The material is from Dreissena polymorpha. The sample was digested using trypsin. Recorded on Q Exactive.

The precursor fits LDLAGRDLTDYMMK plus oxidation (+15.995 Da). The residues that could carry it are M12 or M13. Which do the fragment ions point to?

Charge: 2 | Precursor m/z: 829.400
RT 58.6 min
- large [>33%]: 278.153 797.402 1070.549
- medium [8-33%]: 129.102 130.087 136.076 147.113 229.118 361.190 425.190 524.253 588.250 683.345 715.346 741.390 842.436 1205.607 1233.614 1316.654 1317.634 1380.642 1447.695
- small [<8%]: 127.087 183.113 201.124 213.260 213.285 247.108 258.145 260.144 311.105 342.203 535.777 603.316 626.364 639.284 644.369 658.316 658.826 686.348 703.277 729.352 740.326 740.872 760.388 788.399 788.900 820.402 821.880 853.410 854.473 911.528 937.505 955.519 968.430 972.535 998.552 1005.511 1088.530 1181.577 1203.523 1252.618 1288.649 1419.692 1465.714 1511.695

M12 fits y2 at 278.153 and b12 at 1380.642; the alternative, M13, fails to. Answer: M12 (LDLAGRDLTDYM(ox)MK).

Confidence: 99%
Peak assignments: 129.10 is y1-H2O, 130.09 is y1-NH3, 136.08 is imm(Y), 147.11 is y1, 201.12 is a2, 229.12 is b2, 260.14 is y2-H2O, 278.15 is y2, 311.11 is int. YM(ox), 342.20 is b3, 361.19 is y3-CH4SO, 425.19 is y3, 524.25 is y4-CH4SO, 535.78 is b10^2, 588.25 is y4, 626.36 is b6, 639.28 is y5-CH4SO, 683.35 is y12-CH4SO^2, 703.28 is y5, 715.35 is y12^2, 740.33 is y6-CH4SO, 741.39 is b7, 797.40 is precursor-CH4SO^2, 820.40 is precursor-H2O^2, 853.41 is y7-CH4SO, 854.47 is b8, 937.51 is b9-H2O, 955.52 is b9, 1070.55 is b10, 1233.61 is b11, 1316.65 is b12-CH4SO, 1380.64 is b12, 1447.70 is b13-CH4SO, 1511.70 is b13